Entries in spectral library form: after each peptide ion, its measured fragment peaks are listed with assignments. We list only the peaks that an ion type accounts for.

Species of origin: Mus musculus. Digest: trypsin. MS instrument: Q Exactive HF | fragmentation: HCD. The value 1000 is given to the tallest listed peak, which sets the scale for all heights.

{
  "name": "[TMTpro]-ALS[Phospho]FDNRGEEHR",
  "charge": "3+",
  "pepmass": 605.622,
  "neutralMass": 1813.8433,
  "peaks": {"120.081": [41, "immonium F"],"157.109": [84, "y1-18"],"158.093": [126, "y1-17"],"175.119": [1000, "y1"],"271.152": [35, "internal NR"],"294.168": [82, "y2-18"],"295.151": [58, "y2-17"],"305.215": [141, "intact tag"],"312.178": [564, "y2"],"348.257": [65, "a1"],"376.252": [198, "b1"],"440.705": [60, "y7-17^2+"],"441.220": [89, "y3"],"449.218": [559, "y7^2+"],"457.216": [88, "internal NRGE"],"489.336": [53, "b2"],"558.357": [41, "b3-98"],"572.963": [92, "parent-98^3+"],"627.285": [188, "y5"],"703.356": [97, "b10-98^2+"],"771.881": [40, "b11-98^2+"],"820.453": [168, "b5-98"],"880.402": [42, "y7-17"]}
}
Confidence in the match: near certain